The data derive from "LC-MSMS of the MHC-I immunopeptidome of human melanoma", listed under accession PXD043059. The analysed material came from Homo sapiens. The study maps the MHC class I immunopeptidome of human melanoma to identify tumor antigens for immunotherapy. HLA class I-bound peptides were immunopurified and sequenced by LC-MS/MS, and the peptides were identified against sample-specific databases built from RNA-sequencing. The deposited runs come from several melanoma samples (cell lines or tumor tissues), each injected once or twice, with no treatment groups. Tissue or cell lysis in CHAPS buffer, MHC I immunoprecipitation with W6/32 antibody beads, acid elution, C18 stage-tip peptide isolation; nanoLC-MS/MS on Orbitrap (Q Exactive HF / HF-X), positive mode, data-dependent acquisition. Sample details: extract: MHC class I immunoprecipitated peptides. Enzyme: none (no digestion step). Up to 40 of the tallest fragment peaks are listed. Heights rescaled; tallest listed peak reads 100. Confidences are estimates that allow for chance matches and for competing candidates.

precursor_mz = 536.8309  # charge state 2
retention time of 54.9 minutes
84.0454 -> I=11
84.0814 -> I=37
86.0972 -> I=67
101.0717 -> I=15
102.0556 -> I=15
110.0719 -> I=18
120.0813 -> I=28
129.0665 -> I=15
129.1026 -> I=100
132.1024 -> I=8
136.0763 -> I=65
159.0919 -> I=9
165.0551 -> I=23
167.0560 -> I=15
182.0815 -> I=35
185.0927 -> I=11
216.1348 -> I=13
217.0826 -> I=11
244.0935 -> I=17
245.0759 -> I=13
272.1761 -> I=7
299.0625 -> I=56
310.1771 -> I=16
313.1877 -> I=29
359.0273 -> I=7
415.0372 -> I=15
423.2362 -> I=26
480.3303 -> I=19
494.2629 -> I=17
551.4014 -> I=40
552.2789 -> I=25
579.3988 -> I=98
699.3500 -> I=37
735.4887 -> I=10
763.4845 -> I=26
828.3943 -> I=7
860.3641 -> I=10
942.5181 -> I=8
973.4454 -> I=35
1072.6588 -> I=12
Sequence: RLPLVPSKY
Conf.: firm, 99%
Modified residues: none | Calculated monoisotopic mass: 1071.6441 Da | Bonds covered: 4 of 8 | Protein match: Adenylate cyclase type 3 (ADCY3, O60266) | Protein positions: 832-840 | Protein's organism: Homo sapiens | Precursor neutral mass: 1071.647 Da
Peaks accounted for: {"84.0814": "imm K-NH3", "86.0972": "imm L/I", "136.0763": "imm Y", "182.0815": "y1", "310.1771": "y2", "313.1877": "PSK internal", "480.3303": "b4", "494.2629": "y4", "551.4014": "a5", "579.3988": "b5", "735.4887": "a7", "763.4845": "b7", "1072.6588": "precursor"}